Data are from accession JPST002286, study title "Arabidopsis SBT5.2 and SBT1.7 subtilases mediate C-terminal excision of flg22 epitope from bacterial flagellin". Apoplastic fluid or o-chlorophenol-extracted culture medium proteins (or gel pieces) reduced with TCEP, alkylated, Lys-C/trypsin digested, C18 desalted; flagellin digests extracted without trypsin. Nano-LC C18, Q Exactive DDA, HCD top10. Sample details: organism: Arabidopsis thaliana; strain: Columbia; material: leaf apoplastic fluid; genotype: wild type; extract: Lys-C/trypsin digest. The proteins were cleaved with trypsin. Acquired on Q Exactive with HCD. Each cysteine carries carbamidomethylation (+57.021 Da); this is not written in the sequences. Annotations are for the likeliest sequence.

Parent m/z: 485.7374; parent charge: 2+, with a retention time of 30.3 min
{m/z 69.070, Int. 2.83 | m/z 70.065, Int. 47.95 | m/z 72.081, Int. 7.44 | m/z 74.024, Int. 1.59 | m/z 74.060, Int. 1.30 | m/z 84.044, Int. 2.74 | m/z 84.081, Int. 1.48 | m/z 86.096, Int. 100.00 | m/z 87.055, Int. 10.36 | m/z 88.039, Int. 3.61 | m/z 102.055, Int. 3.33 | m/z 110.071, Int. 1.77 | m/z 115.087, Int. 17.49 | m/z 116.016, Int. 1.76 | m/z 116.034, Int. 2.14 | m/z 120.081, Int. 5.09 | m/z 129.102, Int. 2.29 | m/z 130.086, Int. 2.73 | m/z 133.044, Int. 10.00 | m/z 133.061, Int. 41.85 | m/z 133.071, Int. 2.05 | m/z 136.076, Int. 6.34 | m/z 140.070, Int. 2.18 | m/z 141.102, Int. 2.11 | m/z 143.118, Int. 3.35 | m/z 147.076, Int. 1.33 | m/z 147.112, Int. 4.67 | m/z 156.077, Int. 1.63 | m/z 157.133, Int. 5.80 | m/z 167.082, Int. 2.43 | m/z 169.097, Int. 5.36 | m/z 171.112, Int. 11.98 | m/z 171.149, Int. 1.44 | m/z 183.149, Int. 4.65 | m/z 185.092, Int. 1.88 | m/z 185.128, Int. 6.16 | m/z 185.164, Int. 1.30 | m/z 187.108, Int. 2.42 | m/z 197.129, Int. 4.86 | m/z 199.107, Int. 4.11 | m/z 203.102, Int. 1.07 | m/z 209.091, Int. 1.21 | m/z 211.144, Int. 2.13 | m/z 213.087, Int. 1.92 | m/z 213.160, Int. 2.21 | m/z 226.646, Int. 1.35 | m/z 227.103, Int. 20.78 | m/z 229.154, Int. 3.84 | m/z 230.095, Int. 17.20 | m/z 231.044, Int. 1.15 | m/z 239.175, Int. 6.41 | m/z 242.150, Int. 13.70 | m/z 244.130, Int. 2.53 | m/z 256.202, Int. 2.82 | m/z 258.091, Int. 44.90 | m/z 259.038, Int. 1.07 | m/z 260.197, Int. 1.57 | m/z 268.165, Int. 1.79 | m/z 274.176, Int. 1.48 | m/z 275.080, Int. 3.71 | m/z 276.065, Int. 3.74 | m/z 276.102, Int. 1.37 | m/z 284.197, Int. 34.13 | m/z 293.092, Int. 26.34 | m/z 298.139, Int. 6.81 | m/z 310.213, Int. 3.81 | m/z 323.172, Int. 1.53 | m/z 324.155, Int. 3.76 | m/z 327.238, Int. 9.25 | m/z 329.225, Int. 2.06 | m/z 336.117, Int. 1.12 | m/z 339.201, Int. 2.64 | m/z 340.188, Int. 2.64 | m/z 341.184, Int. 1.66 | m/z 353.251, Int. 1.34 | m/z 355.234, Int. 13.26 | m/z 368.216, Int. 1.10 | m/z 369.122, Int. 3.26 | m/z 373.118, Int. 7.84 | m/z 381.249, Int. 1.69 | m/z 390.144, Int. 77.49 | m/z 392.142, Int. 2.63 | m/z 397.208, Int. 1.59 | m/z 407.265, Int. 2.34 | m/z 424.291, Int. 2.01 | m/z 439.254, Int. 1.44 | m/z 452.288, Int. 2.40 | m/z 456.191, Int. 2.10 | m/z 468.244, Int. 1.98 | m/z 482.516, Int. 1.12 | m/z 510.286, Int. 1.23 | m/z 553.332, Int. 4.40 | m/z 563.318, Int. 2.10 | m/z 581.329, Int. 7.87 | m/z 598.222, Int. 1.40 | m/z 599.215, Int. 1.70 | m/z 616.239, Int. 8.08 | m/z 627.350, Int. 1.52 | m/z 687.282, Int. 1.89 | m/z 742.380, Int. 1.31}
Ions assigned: 70.065 is immonium P, 84.044 is immonium E-H2O, 86.096 is immonium L/I, 87.055 is immonium N, 102.055 is immonium E, 116.034 is y1-NH3, 133.044 is immonium C(cam), 133.061 is y1, 141.102 is internal AP-CO, 143.118 is a2, 157.133 is internal IA-CO, 169.097 is internal AP, 171.112 is b2, 185.128 is internal IA, 199.107 is internal PE-CO, 209.091 is internal PE-H2O, 227.103 is internal PE, 230.095 is internal PC-CO, 242.150 is internal GIA, 256.202 is a3, 258.091 is internal PC, 275.080 is y2-H2O, 276.065 is y2-NH3, 284.197 is b3, 293.092 is y2, 298.139 is internal APE, 324.155 is internal PEP, 327.238 is a4, 339.201 is internal GIAP, 355.234 is b4, 373.118 is y3-NH3, 390.144 is y3, 424.291 is a5, 452.288 is b5, 553.332 is a6, 563.318 is b6-H2O, 581.329 is b6, 599.215 is y5-NH3, 616.239 is y5, 687.282 is y6
Hits: {"IGIAPEPCN": "99%"}
Modified residues: only the fixed ones
Chemical formula: C41H67N11O14S
Theoretical neutral mass: 969.4590 Da
Mass error: +1.3 ppm
Matched intensity: 79%
Bonds covered: 7 of 8
Source protein: Aspartyl protease AED3 (AED3, O04496)
Measured neutral mass: 969.460 Da
Residues whose order the peaks leave open: I1-G2